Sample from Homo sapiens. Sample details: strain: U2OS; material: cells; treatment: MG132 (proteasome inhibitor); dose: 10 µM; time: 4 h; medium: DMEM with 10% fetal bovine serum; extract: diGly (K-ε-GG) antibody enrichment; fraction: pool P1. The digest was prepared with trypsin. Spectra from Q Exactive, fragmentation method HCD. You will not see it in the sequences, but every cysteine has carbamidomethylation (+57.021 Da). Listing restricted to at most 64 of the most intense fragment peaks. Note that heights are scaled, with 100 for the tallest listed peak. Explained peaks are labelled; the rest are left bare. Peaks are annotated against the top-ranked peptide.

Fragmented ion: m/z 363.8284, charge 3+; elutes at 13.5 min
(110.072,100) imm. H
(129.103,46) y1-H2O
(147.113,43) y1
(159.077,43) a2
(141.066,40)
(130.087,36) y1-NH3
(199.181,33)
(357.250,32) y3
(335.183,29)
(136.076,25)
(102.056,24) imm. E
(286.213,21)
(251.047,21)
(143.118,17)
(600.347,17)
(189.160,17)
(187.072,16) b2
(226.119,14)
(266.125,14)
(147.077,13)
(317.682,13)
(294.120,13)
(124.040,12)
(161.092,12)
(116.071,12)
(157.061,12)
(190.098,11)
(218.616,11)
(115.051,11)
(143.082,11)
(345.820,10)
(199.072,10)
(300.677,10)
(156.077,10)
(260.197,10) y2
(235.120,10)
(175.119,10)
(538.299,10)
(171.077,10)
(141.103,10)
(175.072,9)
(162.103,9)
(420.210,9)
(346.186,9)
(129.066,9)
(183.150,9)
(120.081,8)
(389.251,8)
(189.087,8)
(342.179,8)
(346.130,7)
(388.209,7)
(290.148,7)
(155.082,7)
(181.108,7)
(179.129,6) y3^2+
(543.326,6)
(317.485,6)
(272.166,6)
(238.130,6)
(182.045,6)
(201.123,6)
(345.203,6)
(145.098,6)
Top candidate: GEDM[+15.9949]M[+15.9949]HPLK
Estimated probability: 99%
Cleavages seen: 4 of 8
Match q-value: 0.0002
Species: Homo sapiens
Precursor neutral mass: 1088.463 Da
Residues whose order the peaks leave open: G1-E2, D3-H6